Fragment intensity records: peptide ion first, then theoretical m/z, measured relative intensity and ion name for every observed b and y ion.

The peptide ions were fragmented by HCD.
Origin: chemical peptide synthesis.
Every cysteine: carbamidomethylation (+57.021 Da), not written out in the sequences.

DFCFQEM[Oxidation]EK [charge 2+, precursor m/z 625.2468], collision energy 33
147.11, 999 [y_1]
263.10, 396 [b_2]
276.16, 100 [y_2]
423.13, 400 [b_3]
423.19, 312 [y_3]
494.20, 259 [y_7²⁺]
552.23, 395 [y_4]
680.29, 420 [y_5]
827.36, 650 [y_6]
987.39, 389 [y_7]

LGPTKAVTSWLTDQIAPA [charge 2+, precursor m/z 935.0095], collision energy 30
187.11, 999 [y_2]
258.14, 275 [y_3]
497.31, 31 [b_5]
568.35, 39 [b_6]
628.36, 72 [b_12²⁺]
667.41, 121 [b_7]
685.87, 114 [b_13²⁺]
749.90, 41 [b_14²⁺]
750.91, 56 [y_14²⁺]
806.44, 45 [b_15²⁺]
855.49, 69 [b_9]
890.49, 41 [b_17²⁺]
1041.57, 106 [b_10]
1154.66, 88 [b_11]
1370.73, 70 [b_13]

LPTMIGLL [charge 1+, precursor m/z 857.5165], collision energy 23
211.14, 27 [b_2]
245.19, 9 [y_2]
302.21, 13 [y_3]
312.19, 41 [b_3]
415.29, 40 [y_4]
443.23, 463 [b_4]
546.33, 77 [y_5]
556.32, 781 [b_5]
613.34, 474 [b_6]
647.38, 36 [y_6]
726.42, 999 [b_7]
744.43, 128 [y_7]

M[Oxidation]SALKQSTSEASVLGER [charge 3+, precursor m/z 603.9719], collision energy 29
175.12, 132 [y_1]
235.07, 271 [b_2]
237.64, 11 [y_4²⁺]
287.17, 25 [y_5²⁺]
304.16, 39 [y_2]
306.11, 185 [b_3]
330.69, 12 [y_6²⁺]
338.18, 7 [b_6²⁺]
361.18, 702 [y_3]
366.21, 16 [y_7²⁺]
381.69, 34 [b_7²⁺]
419.20, 121 [b_4]
430.73, 12 [y_8²⁺]
432.22, 28 [b_8²⁺]
474.27, 993 [y_4]
475.73, 33 [b_9²⁺]
540.26, 171 [b_10²⁺]
547.29, 30 [b_5]
573.34, 426 [y_5]
575.77, 105 [b_11²⁺]
619.29, 71 [b_12²⁺]
660.37, 999 [y_6]
668.82, 8 [b_13²⁺]
675.35, 60 [b_6]
696.36, 100 [y_13²⁺]
725.37, 8 [b_14²⁺]
731.40, 692 [y_7]
752.90, 70 [y_14²⁺]
762.38, 80 [b_7]
788.42, 95 [y_15²⁺]
831.94, 73 [y_16²⁺]
860.45, 229 [y_8]
863.43, 82 [b_8]
947.48, 284 [y_9]
950.46, 57 [b_9]
1048.53, 43 [y_10]
1079.50, 50 [b_10]
1135.56, 54 [y_11]
1150.54, 20 [b_11]
1237.57, 13 [b_12]
1263.62, 35 [y_12]

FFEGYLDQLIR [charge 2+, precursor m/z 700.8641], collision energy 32
175.12, 121 [y_1]
288.20, 70 [y_2]
295.14, 319 [b_2]
401.29, 56 [y_3]
424.19, 36 [b_3]
460.76, 6 [y_7²⁺]
481.21, 27 [b_4]
529.35, 280 [y_4]
627.33, 27 [y_10²⁺]
644.37, 300 [y_5]
757.46, 400 [y_6]
920.52, 199 [y_7]
977.54, 854 [y_8]
1000.44, 4 [b_8]
1106.58, 999 [y_9]
1253.65, 109 [y_10]

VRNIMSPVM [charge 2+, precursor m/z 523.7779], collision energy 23
150.06, 899 [y_1]
249.13, 126 [y_2]
346.18, 457 [y_3]
351.19, 44 [b_6²⁺]
399.72, 595 [b_7²⁺]
433.21, 256 [y_4]
449.25, 258 [b_8²⁺]
483.30, 51 [b_4]
564.25, 32 [y_5]
614.34, 320 [b_5]
701.38, 770 [b_6]
897.50, 999 [b_8]

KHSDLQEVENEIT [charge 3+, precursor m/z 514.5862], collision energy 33
120.07, 999 [y_1]
233.15, 114 [y_2]
234.61, 10 [b_4²⁺]
266.16, 102 [b_2]
291.16, 18 [b_5²⁺]
353.19, 36 [b_3]
355.19, 50 [b_6²⁺]
419.71, 269 [b_7²⁺]
468.22, 92 [b_4]
469.24, 268 [b_8²⁺]
533.76, 308 [b_9²⁺]
581.30, 104 [b_5]
590.78, 405 [b_10²⁺]
655.30, 356 [b_11²⁺]
709.36, 122 [b_6]
838.41, 243 [b_7]
937.47, 211 [b_8]
1066.52, 171 [b_9]
1180.56, 63 [b_10]
1309.60, 35 [b_11]

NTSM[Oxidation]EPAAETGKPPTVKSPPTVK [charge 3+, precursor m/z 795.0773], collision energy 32
147.11, 136 [y_1]
216.10, 462 [b_2]
303.13, 55 [b_3]
444.28, 91 [y_4]
450.17, 75 [b_4]
527.32, 57 [y_10²⁺]
541.33, 468 [y_5]
575.85, 807 [y_11²⁺]
579.21, 96 [b_5]
628.37, 193 [y_6]
718.93, 124 [y_14²⁺]
783.45, 92 [y_15²⁺]
818.97, 90 [y_16²⁺]
855.53, 61 [y_8]
903.01, 999 [y_18²⁺]
967.53, 246 [y_19²⁺]
1041.05, 121 [y_20²⁺]
1053.63, 214 [y_10]
1084.57, 121 [y_21²⁺]
1150.68, 964 [y_11]
1335.80, 72 [y_13]

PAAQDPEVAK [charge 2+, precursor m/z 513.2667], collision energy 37
147.11, 237 [y_1]
169.10, 559 [b_2]
218.15, 275 [y_2]
240.13, 241 [b_3]
272.16, 18 [y_5²⁺]
317.22, 204 [y_3]
368.19, 113 [b_4]
446.26, 20 [y_4]
483.22, 354 [b_5]
543.31, 999 [y_5]
658.34, 155 [y_6]
709.32, 172 [b_7]
786.40, 85 [y_7]
808.38, 52 [b_8]
857.44, 321 [y_8]
928.47, 371 [y_9]

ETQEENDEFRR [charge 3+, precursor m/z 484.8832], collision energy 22
166.11, 1 [y_2²⁺]
175.12, 8 [y_1]
231.10, 37 [b_2]
239.65, 19 [y_3²⁺]
304.17, 45 [y_4²⁺]
359.16, 5 [b_3]
361.68, 48 [y_5²⁺]
418.70, 283 [y_6²⁺]
478.29, 4 [y_3]
483.23, 655 [y_7²⁺]
547.75, 999 [y_8²⁺]
607.33, 5 [y_4]
611.78, 430 [y_9²⁺]
662.30, 45 [y_10²⁺]

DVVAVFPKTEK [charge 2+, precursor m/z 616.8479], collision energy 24
147.11, 56 [y_1]
215.10, 548 [b_2]
276.16, 14 [y_2]
314.17, 489 [b_3]
375.21, 14 [y_6²⁺]
377.20, 33 [y_3]
385.21, 559 [b_4]
424.75, 41 [y_7²⁺]
460.27, 227 [y_8²⁺]
484.28, 245 [b_5]
505.30, 22 [y_4]
509.80, 999 [y_9²⁺]
559.33, 66 [y_10²⁺]
602.35, 394 [y_5]
631.34, 58 [b_6]
749.42, 654 [y_6]
848.49, 437 [y_7]
919.52, 652 [y_8]
957.54, 13 [b_9]
1018.59, 237 [y_9]
1086.58, 47 [b_10]

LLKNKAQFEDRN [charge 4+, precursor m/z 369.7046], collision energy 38
133.06, 145 [y_1]
227.18, 93 [b_2]
289.16, 592 [y_2]
299.21, 7 [b_5²⁺]
334.73, 18 [b_6²⁺]
340.65, 8 [y_5²⁺]
355.27, 9 [b_3]
398.76, 9 [b_7²⁺]
404.19, 999 [y_3]
469.31, 72 [b_4]
504.25, 24 [y_8²⁺]
533.23, 259 [y_4]
668.45, 7 [b_6]
672.38, 69 [b_11²⁺]
680.30, 52 [y_5]
808.36, 28 [y_6]
879.40, 53 [y_7]
1007.49, 12 [y_8]
1121.53, 10 [y_9]

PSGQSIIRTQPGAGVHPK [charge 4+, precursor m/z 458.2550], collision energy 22
147.11, 25 [y_1]
185.09, 31 [b_2]
191.12, 15 [y_3²⁺]
242.11, 12 [b_3]
244.17, 115 [y_2]
269.16, 108 [y_5²⁺]
304.68, 79 [y_6²⁺]
370.17, 20 [b_4]
381.22, 50 [y_3]
381.72, 411 [y_8²⁺]
420.24, 43 [b_8²⁺]
457.20, 88 [b_5]
470.76, 31 [b_9²⁺]
480.29, 57 [y_4]
529.62, 128 [b_16³⁺]
534.79, 999 [b_10²⁺]
537.31, 487 [y_5]
549.31, 24 [y_16³⁺]
570.29, 35 [b_6]
578.32, 48 [y_17³⁺]
608.35, 333 [y_6]
611.83, 347 [b_12²⁺]
630.86, 227 [y_12²⁺]
647.35, 68 [b_13²⁺]
665.37, 143 [y_7]
675.86, 54 [b_14²⁺]
687.40, 19 [y_13²⁺]
725.39, 18 [b_15²⁺]
730.92, 37 [y_14²⁺]
762.43, 51 [y_8]